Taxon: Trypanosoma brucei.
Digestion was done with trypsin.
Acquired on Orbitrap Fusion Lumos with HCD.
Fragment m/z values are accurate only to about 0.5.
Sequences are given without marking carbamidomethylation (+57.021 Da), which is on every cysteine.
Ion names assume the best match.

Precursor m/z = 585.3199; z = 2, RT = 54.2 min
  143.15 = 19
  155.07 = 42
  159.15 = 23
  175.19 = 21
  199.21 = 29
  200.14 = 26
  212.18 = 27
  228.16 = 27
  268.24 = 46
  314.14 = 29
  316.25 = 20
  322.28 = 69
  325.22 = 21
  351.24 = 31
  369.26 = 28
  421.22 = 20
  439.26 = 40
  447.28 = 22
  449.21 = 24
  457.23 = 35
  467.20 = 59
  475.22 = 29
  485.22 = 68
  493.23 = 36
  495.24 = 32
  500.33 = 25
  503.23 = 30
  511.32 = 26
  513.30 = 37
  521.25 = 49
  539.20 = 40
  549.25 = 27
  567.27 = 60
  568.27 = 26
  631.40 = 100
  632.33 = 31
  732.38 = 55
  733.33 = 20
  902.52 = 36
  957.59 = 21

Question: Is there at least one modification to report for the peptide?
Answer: Modifications to report: none.

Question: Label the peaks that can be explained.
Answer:
y1: 175.19
y2: 322.28
y5: 631.40
y5++: 316.25
y6: 732.38
y8: 902.52
y9++: 500.33
b3: 268.24
b4: 325.22
a2: 143.15
y5 13C: 632.33
y6 13C: 733.33

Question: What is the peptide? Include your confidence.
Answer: GLPGLTPPDFR
Estimated confidence: confident

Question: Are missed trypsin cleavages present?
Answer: The peptide contains none.